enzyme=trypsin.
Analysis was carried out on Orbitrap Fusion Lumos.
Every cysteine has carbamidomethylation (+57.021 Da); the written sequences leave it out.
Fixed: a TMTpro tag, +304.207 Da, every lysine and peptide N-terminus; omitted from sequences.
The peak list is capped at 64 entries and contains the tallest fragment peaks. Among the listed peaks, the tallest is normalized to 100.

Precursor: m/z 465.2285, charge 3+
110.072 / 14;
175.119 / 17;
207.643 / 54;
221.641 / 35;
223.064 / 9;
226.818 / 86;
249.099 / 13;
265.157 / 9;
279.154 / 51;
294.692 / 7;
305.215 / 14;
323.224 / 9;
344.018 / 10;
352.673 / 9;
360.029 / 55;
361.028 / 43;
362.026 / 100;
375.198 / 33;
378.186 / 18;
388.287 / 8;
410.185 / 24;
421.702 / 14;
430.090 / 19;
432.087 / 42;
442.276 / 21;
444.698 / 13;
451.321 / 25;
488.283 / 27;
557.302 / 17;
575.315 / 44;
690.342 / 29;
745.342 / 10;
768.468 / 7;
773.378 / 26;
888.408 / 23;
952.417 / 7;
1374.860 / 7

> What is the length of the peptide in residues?
9 amino acid residues.

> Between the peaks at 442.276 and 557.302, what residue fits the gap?
A residue mass of 115.027, that of aspartate (D), matches the observed gap of 115.026.

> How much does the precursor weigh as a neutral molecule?
That works out to 1392.664 Da: (m/z − 1.00728) × 3.

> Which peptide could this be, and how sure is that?
HDM(ox)DSLAER
Certainty: almost certain

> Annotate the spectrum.
279.154 = b2(2+), 575.315 = y5, 221.641 = b1(2+), 375.198 = y3, 690.342 = y6, 488.283 = y4, 773.378 = y7-CH4SO, 410.185 = b4(2+), 888.408 = y8-CH4SO, 442.276 = b1, 557.302 = b2, 175.119 = y1, 305.215 = whole tag, 110.072 = imm(H), 444.698 = b5-H2O(2+), 352.673 = b3(2+)